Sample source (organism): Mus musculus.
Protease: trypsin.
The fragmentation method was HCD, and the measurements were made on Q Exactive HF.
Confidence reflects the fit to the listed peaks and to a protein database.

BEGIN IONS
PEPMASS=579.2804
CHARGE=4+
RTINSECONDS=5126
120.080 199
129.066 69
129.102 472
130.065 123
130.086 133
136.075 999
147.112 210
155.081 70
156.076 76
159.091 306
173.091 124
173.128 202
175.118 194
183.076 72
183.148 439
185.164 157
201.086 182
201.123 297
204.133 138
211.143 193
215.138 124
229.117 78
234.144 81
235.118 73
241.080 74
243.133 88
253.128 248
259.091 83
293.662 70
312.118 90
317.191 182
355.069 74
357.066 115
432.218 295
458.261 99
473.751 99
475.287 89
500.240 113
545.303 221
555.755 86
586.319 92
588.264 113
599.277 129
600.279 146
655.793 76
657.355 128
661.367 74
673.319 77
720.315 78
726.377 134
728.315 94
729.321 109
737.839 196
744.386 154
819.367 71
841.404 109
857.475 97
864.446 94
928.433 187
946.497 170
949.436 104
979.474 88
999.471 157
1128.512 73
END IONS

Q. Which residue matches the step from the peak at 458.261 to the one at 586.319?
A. The step is 128.058; glutamine (Q) has residue mass 128.059 and matches it.

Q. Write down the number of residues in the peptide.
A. Its length is 21 residues.

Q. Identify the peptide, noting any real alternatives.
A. KSELQASLEEAEASLEHEEGK [0.99]

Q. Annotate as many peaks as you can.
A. y1 = 147.112 | y2 = 204.133 | y5 = 599.277 | y6 = 728.315 | y7 = 841.404 | y8 = 928.433 | y9 = 999.471 | y9^2 = 500.240 | y10 = 1128.512 | y11^2 = 600.279 | y13^2 = 729.321 | b3^2 = 173.091 | b4 = 458.261 | b5 = 586.319 | b5^2 = 293.662 | b6 = 657.355 | b7 = 744.386 | b8 = 857.475 | y1-18 = 129.102 | y1-17 = 130.086 | y10-18^2 = 555.755 | y12-18^2 = 655.793 | y13-18^2 = 720.315 | b7-18 = 726.377